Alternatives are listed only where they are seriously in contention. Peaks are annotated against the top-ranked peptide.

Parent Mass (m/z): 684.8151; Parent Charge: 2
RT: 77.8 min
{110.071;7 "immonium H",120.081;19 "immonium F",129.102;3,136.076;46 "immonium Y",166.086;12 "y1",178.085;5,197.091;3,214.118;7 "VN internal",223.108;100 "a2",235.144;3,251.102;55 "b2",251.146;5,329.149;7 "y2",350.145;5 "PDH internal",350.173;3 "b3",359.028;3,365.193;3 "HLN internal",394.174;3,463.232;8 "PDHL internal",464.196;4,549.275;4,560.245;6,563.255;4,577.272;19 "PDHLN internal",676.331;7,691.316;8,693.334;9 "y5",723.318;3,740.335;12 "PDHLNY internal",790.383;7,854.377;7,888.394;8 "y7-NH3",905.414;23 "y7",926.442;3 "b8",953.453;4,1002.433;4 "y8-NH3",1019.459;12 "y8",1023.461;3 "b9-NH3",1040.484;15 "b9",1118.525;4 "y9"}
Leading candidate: SYVNPDHLNYF
Reliability: 0.99
Alternatives: -
Calculated mass: 1367.6146 Da
Mass error: +0.8 ppm
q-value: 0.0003
Source protein: E3 ubiquitin-protein ligase HACE1 (HACE1, Q8IYU2)
Protein positions: 631-641
Protein's organism: Homo sapiens

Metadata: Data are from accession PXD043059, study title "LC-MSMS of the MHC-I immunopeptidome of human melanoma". Material from Homo sapiens was analysed. Sample details: extract: MHC class I immunoprecipitated peptides. These peptides were analyzed without prior protease digestion. Acquisition instrument: orbitrap.